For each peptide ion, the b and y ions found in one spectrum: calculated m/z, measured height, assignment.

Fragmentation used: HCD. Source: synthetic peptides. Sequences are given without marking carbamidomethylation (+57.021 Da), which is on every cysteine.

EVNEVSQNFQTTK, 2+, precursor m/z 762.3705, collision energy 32
147.113 110 y1
229.118 240 b2
248.160 170 y2
343.161 569 b3
349.208 370 y3
472.204 370 b4
477.267 200 y4
571.272 40 b5
624.335 190 y5
658.304 10 b6
738.378 240 y6
866.437 130 y7
900.406 20 b8
953.469 999 y8
1052.537 350 y9
1181.580 100 y10
1295.623 120 y11

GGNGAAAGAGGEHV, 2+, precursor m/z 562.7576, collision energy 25
115.050 20 b2
229.093 80 b3
255.145 70 y2
286.115 130 b4
357.152 140 b5
384.685 20 y9^2+
428.189 110 b6
441.209 40 y4
448.715 10 y11^2+
498.231 240 y5
499.226 140 b7
504.218 50 b13^2+
505.736 70 y12^2+
534.247 10 y13^2+
556.247 30 b8
569.268 150 y6
626.289 919 y7
627.284 230 b9
684.306 20 b10
697.326 819 y8
768.363 999 y9
839.401 180 y10
896.422 180 y11

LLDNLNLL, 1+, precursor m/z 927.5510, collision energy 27
227.175 90 b2
245.186 20 y2
342.202 50 b3
359.229 60 y3
456.245 569 b4
472.313 40 y4
569.329 759 b5
586.356 60 y5
683.372 769 b6
701.383 30 y6
796.456 999 b7
814.467 20 y7

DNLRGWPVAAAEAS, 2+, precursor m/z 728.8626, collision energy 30
106.050 100 y1
177.087 180 y2
230.077 20 b2
306.130 50 y3
343.161 170 b3
377.167 50 y4
420.212 200 b7^2+
448.204 30 y5
469.746 240 b8^2+
499.262 50 b4
505.264 999 b9^2+
519.241 20 y6
540.783 849 b10^2+
556.284 40 b5
576.301 290 b11^2+
640.823 30 b12^2+
715.362 90 y8
742.363 440 b6
839.416 20 b7
938.484 340 b8
1009.521 320 b9
1080.558 350 b10
1151.596 230 b11
1280.638 110 b12

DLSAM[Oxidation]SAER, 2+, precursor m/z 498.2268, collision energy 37
175.119 400 y1
229.118 577 b2
304.162 111 y2
305.137 111 y5^2+
316.150 155 b3
340.655 67 y6^2+
375.199 178 y3
384.171 44 y7^2+
462.231 888 y4
609.266 621 y5
680.303 377 y6
767.335 999 y7

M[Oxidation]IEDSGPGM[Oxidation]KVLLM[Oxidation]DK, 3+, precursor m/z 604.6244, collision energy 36
147.113 653 y1
261.127 577 b2
262.140 999 y2
390.169 307 b3
409.175 922 y3
431.757 154 y7^2+
505.196 38 b4
522.259 692 y4
582.312 384 y10^2+
610.823 307 y11^2+
635.343 807 y5
654.339 346 y12^2+
711.852 230 y13^2+
734.412 730 y6
776.373 269 y14^2+
832.915 38 y15^2+
862.507 269 y7
1066.563 77 y9

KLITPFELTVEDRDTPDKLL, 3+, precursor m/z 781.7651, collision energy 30
132.102 139 y1
187.144 83 y3^2+
242.186 472 b2
245.186 555 y2
355.270 582 b3
373.281 250 y3
456.318 666 b4
479.272 55 y8^2+
522.310 111 b9^2+
536.785 55 y9^2+
585.361 194 y5
686.408 166 y6
701.365 83 y12^2+
757.907 83 y13^2+
829.482 416 b7
879.967 527 b15^2+
895.962 83 y15^2+
942.566 166 b8
944.489 999 y16^2+
986.007 943 b17^2+
995.012 638 y17^2+
1050.055 666 b18^2+
1051.554 638 y18^2+
1072.563 111 y9
1106.597 83 b19^2+
1108.096 250 y19^2+
1201.606 139 y10
1300.674 111 y11
1401.722 111 y12

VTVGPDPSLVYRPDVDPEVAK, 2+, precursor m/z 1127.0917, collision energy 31
147.113 70 y1
201.123 110 b2
218.150 190 y2
317.218 170 y3
446.261 10 y4
543.314 999 y5
569.293 90 b6
658.341 30 y6
666.346 30 b7
757.409 50 y7
842.949 480 y15^2+
855.938 10 b16^2+
866.462 20 b9
948.989 50 y17^2+
968.986 20 b18^2+
969.489 80 y9
977.499 120 y18^2+
1018.520 20 b19^2+
1027.034 80 y19^2+
1077.557 20 y20^2+
1125.590 30 y10
1284.695 30 b12
1288.653 50 y11
1387.722 30 y12
1496.774 40 b14
1500.806 20 y13
1595.843 20 b15
1684.891 90 y15
1710.870 240 b16
1936.965 20 b18
1953.992 10 y18

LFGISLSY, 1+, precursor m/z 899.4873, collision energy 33
182.081 40 y1
261.160 430 b2
269.113 360 y2
318.181 999 b3
382.197 30 y3
431.265 80 b4
469.229 30 y4
518.297 220 b5
631.381 40 b6
718.413 20 b7